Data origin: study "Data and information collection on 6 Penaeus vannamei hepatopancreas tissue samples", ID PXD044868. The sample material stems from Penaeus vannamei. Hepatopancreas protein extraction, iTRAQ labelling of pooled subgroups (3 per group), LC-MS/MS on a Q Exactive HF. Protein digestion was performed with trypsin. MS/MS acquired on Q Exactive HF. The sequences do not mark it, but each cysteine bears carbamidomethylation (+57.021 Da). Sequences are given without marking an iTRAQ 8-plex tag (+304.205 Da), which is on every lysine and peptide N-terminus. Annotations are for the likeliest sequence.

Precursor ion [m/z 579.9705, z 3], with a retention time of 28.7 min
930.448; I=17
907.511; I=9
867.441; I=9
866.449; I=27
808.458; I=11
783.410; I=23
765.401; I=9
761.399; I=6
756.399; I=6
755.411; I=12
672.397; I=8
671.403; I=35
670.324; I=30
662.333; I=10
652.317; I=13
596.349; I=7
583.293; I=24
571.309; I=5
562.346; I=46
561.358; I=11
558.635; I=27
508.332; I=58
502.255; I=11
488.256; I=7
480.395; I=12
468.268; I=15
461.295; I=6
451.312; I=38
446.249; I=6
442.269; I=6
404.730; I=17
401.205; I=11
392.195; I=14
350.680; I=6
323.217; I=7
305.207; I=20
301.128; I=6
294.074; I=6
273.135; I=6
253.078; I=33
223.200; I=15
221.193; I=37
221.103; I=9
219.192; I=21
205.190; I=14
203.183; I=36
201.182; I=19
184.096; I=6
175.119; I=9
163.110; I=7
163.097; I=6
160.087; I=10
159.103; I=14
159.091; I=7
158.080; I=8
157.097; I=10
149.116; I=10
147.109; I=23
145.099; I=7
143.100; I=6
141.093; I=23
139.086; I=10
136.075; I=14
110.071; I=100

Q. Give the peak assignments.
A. 110.07 is imm(H); 136.08 is imm(Y); 305.21 is tag ion; 404.73 is y4++; 451.31 is y1; 468.27 is b1; 508.33 is y2; 558.64 is prec-CH4SO+++; 583.29 is b2; 652.32 is b3-H2O; 670.32 is b3; 671.40 is y3; 755.41 is a4; 765.40 is b4-H2O; 783.41 is b4; 808.46 is y4; 866.45 is b5-CH4SO; 930.45 is b5

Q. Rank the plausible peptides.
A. YDSIM[+15.9949]HYGK (0.99)

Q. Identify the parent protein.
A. Metalloendopeptidase (C7M84_016044, A0A423SP21), residues 73 to 81.

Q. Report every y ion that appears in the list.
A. y1, y2, y3 and y4.